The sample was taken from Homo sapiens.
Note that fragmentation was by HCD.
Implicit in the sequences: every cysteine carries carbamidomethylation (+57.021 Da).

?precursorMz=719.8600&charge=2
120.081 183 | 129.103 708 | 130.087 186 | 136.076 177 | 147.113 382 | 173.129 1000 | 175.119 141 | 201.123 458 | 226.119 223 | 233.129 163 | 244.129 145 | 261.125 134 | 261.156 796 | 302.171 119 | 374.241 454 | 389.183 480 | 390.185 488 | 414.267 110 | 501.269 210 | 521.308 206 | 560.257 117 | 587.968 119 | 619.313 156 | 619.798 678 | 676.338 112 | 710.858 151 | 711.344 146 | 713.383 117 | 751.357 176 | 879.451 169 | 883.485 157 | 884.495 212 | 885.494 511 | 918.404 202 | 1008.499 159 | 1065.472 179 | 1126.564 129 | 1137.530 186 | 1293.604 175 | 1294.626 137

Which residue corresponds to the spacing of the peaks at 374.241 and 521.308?
The gap equals 147.067 and corresponds to phenylalanine (F), which has a residue mass of 147.068.

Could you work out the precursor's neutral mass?
The m/z less the proton mass (1.00728), all multiplied by 2, is 1437.705 Da.

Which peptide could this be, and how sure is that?
#1 SLTEEKDDFINK, 0.99

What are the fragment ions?
immonium F 120.081, y1-H2O 129.103, y1-NH3 130.087, y1 147.113, a2 173.129, b2 201.123, y2-NH3 244.129, y2 261.156, b3 302.171, y3 374.241, y4 521.308, b5 560.257, y5-NH3 619.313, y10^2+ 619.798, y11^2+ 676.338, p-NH3^2+ 711.344, y6 751.357, y7 879.451, b8 918.404, y8 1008.499, b9 1065.472

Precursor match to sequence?
Expected m/z 719.8566; deviation +4.7 ppm.

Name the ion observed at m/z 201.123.
m/z 201.123 is assigned as b2, that is, the first 2 residues (SL), charge 1+.